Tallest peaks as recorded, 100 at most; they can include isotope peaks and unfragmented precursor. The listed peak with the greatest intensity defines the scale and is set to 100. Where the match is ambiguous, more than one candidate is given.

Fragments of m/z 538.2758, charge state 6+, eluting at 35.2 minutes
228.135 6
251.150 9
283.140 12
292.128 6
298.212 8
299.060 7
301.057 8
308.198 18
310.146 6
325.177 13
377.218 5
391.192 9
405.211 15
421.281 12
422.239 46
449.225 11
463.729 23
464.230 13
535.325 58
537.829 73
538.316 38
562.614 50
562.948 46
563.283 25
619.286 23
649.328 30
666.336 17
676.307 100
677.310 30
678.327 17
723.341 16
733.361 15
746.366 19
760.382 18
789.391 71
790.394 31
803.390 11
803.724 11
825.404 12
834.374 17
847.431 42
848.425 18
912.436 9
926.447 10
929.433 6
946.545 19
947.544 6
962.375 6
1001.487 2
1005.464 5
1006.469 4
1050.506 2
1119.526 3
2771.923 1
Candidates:
#1 IPPLNPGQGPGPNKGDTRGPPNHHLGPMSER (high, 90%)
Elemental formula: C138H218N46O42S; Monoisotopic mass: 3223.6057 Da; Mass error: +1.7 ppm; Neutral mass: 3223.611 Da; Order not shown by the fragments: I1-P3, P6-Q8, G9-P12, N13-K14, G15-D16, T17-H23, P27-M28, S29-R31
Explained peaks: 676.307 = y6; 789.391 = y7; 535.325 = b5; 562.614 = y15^3; 422.239 = int. PPLN; 562.948 = y15^3 13C; 790.394 = y7 13C; 677.310 = y6 13C; 563.283 = y15^3 13C2; 463.729 = y8^2; 619.286 = y5; 308.198 = b3; 464.230 = y8^2 13C; 421.281 = b4; 283.140 = int. PGQ; 803.724 = y23^3 13C; 803.390 = y23^3; 926.447 = y8; 251.150 = int. HL; 391.192 = y3; 228.135 = int. LN; 929.433 = y17^2; 310.146 = y5^2; 1050.506 = y19^2

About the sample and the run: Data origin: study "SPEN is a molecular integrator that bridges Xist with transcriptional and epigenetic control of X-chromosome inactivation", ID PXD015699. Species of origin: Mus musculus. Experimental condition: material: nuclear extract; extract: GFP-trap immunoprecipitate. The peptides result from digestion with trypsin. The spectra come from Q Exactive HF-X, and fragmentation was by HCD.